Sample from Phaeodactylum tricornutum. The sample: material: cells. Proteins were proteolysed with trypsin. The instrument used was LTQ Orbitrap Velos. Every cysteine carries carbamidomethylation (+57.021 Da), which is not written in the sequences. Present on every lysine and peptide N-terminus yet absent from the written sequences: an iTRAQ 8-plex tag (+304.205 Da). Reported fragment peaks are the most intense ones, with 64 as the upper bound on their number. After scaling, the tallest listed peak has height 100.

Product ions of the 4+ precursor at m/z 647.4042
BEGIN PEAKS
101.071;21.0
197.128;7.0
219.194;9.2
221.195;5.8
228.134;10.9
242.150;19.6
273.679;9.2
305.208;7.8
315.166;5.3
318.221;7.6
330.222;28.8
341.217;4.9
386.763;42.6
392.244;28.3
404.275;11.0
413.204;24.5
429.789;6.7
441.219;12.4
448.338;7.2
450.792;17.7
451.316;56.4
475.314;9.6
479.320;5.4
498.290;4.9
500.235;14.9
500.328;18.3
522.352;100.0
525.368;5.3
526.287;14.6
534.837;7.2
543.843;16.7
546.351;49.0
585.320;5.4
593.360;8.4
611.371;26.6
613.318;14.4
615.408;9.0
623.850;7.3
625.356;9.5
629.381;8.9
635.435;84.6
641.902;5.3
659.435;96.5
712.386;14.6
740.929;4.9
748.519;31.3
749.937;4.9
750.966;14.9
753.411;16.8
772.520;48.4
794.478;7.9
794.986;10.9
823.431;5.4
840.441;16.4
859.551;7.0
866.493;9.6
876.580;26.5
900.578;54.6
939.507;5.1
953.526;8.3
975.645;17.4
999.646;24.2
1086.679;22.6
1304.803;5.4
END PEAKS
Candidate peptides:
1. VAALLQVSPVTDIVQILAK, 0.99
Modified residues: only the fixed ones
Chemical formula: C105[13C]14H208N28[15N]2O32
Precursor error: -4.0 ppm
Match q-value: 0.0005
Order not fixed by the main ion series: P9-V10, T11-I13
Peak annotations:
immonium Q: 101.071
PV internal: 197.128
QV internal: 228.134
LQ internal: 242.150
QVS internal: 315.166
y3++: 318.221
LQV internal: 341.217
b1: 404.275
PVTD internal: 413.204
y1: 451.316
b2: 475.314
y2: 522.352
PVTDI internal: 526.287
b3: 546.351
PVTDIV internal: 625.356
y3: 635.435
b4: 659.435
y4: 748.519
y11++: 750.966
b5: 772.520
y12++: 794.478
y12++ isotope: 794.986
y5-NH3: 859.551
y5: 876.580
b6: 900.578
y6: 975.645
b7: 999.646
b8: 1086.679
y9: 1304.803